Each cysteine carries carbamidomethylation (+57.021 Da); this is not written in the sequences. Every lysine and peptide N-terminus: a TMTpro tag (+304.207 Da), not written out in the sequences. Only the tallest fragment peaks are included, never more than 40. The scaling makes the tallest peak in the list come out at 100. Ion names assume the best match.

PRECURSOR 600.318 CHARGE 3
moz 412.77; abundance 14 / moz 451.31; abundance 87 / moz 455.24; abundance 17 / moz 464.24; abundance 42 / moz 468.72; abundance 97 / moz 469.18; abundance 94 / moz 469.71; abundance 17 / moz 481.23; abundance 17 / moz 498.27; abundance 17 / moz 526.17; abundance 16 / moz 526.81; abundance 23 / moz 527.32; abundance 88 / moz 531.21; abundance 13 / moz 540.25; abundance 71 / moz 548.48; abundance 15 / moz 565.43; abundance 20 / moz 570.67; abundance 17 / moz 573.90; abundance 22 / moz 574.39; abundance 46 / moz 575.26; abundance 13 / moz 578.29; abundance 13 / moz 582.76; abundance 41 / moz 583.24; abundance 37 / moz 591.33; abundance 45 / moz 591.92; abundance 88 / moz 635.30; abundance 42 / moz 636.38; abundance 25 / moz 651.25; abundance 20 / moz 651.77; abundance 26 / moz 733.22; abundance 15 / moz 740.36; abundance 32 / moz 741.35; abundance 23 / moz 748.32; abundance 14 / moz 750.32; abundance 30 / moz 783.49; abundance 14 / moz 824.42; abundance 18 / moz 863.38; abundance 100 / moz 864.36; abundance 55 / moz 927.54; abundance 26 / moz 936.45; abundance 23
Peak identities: {"y4": 498.27, "y7": 740.36, "y9": 936.45, "y9^2": 468.72, "y10^2": 526.17, "y11^2": 582.76, "b4": 635.30, "b5": 748.32, "b6": 863.38, "b11^2": 651.77, "y4-NH3 or b7^2": 481.23, "b6 13C": 864.36}
Best match: GTGDLDPVGNAVSHR
Estimated confidence: probable
Not ruled out: none
Mods: only the fixed ones
Chemical formula: C69[13C]7H124N22[15N]2O26
Calculated monoisotopic mass: 1797.9294 Da
Matched intensity: 33%
Backbone bonds with an ion: 5 of 14
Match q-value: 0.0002
Source protein: TraB protein (KY5_2571, A0A291Q7A6)
Protein positions: 436-450
Precursor neutral mass: 1797.932 Da
Order not shown by the fragments: G1-D4, P7-V8, G9-A11, V12-R15

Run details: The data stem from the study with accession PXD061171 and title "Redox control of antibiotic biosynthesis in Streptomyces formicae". The analysed material came from Streptomyces formicae. Conditions of this sample: material: whole-cell biomass; medium: SFM agar; time: 5 days growth. Proteolysis: trypsin. Tandem mass spectra were obtained on Orbitrap Eclipse by means of CID fragmentation. The fragment scans are low resolution (about ±0.5 m/z).